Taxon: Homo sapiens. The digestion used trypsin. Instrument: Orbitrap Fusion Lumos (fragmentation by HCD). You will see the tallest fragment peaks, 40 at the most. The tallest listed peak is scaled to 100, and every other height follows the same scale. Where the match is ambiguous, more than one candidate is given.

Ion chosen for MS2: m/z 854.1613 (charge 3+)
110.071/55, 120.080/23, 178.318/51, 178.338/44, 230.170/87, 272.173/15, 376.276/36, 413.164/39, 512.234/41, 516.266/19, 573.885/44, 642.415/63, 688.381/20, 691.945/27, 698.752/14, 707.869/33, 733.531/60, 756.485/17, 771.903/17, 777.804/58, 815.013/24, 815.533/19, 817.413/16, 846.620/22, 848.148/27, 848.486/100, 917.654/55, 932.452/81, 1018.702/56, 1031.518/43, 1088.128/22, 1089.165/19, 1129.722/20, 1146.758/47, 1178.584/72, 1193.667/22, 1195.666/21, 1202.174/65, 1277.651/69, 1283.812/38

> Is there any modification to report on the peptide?
Yes, a TMT 6/10/11-plex tag on K4, a TMT 6/10/11-plex tag on K15 and a TMT 6/10/11-plex tag on K16.

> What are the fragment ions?
110.071: imm. H, 120.080: imm. F, 230.170: cleaved tag, 376.276: y1+, 516.266: b7++, 573.885: y6++, 642.415: y7++, 688.381: b4+, 691.945: y8++, 707.869: b10++, 733.531: y2+, 756.485: y9-H2O++, 777.804: y14+++, 815.013: y10++, 817.413: b5+, 846.620: y3+, 848.148: p-H2O+++, 848.486: p-NH3+++, 917.654: y4+, 932.452: b6+, 1018.702: y5+, 1031.518: b7+, 1129.722: y6-NH3+, 1146.758: y6+, 1178.584: b8+, 1277.651: b9+, 1283.812: y7+

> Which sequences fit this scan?
NDTK(tmt)EDVFVHQTAIK(tmt)K(tmt) (confidence 99%)